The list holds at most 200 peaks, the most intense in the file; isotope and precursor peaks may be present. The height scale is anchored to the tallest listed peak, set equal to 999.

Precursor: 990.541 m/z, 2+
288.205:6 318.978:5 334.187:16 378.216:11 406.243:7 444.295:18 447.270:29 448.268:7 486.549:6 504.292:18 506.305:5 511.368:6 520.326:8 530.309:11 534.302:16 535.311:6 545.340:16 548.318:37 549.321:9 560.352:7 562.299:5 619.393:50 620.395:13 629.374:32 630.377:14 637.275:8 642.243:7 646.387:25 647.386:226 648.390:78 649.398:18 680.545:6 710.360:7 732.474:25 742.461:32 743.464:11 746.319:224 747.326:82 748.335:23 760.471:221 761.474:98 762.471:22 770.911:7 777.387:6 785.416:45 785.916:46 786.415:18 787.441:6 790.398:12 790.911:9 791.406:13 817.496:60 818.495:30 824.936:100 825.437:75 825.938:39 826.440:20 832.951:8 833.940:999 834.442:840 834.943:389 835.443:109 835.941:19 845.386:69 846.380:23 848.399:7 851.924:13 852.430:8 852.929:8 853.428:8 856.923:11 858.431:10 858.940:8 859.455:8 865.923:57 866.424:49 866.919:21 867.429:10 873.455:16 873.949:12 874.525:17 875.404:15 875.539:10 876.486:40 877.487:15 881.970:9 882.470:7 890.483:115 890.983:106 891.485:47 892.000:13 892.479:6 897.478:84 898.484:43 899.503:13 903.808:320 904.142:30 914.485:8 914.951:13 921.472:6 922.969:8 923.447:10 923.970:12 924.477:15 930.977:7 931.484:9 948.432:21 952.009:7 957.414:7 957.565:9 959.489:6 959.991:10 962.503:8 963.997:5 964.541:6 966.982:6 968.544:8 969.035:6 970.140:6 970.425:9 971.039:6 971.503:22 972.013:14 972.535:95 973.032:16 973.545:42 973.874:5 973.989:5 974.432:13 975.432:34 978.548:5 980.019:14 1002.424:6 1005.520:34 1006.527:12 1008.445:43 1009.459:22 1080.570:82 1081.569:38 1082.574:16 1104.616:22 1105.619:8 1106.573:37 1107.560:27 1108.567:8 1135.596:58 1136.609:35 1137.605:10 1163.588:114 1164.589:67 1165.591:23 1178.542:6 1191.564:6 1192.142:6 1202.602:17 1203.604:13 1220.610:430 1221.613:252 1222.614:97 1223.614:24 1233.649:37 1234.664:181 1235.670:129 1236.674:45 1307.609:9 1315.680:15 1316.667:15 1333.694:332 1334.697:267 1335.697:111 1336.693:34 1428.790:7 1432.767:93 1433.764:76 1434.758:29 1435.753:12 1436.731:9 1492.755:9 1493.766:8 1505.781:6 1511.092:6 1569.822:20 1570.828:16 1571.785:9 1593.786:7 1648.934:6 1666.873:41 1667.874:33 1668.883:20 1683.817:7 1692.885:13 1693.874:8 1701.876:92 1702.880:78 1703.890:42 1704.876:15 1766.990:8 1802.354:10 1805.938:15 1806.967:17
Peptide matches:
1) SLLPHVIGGTEETTTGVIR (confidence 99%)
PTMs: none | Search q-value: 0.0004 | Observed mass: 1979.067 Da
Assigned peaks:
ion	m/z
y2	288.205
int. PHV	334.187
y4	444.295
int. LPHV	447.270
int. PHVIG	504.292
a5	520.326
b5-H2O	530.309
y5	545.340
b5	548.318
b5 13C	549.321
a6	619.393
a6 13C	620.395
b6-H2O	629.374
b6-H2O 13C	630.377
y6	646.387
b6	647.386
b6 13C	648.390
b6 13C2	649.398
a7	732.474
b7-H2O	742.461
b7-H2O 13C	743.464
b7	760.471
b7 13C	761.474
b7 13C2	762.471
y15++	785.416
y15++ 13C	785.916
y15++ 13C2	786.415
b8	817.496
b8 13C	818.495
y16-H2O++	824.936
y16-H2O++ 13C	825.437
y16-H2O++ 13C2	825.938
y16-H2O++ 13C3	826.440
y16++	833.940
y16++ 13C	834.442
y16++ 13C2	834.943
y16++ 13C3	835.443
y8-NH3	859.455
y8	876.486
y8 13C	877.487
y17-NH3++	881.970
y17-NH3++ 13C	882.470
y17++	890.483
y17++ 13C	890.983
y17++ 13C2	891.485
y9	1005.520
y9 13C	1006.527
b11	1104.616
b11 13C	1105.619
y10	1106.573
y11	1163.588
y11 13C	1164.589
y11 13C2	1165.591
y12-H2O	1202.602
y12-H2O 13C	1203.604
y12	1220.610
y12 13C	1221.613
y12 13C2	1222.614
y12 13C3	1223.614
b12	1233.649
y13-H2O	1315.680
y13	1333.694
y13 13C	1334.697
y13 13C2	1335.697
y13 13C3	1336.693
y14	1432.767
y14 13C	1433.764
y14 13C2	1434.758
y14 13C3	1435.753
y15	1569.822
y15 13C	1570.828
y16	1666.873
y16 13C	1667.874
y16 13C2	1668.883
b17	1692.885
b17 13C	1693.874

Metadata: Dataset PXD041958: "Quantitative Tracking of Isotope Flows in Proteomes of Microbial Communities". Sample conditions: organism: acid mine drainage microbial community; material: biofilm; time: time point 0; setting: laboratory bioreactor, 40 °C, aerobic. Protein cleavage by trypsin. Instrument and fragmentation method: LTQ Orbitrap Velos, CID.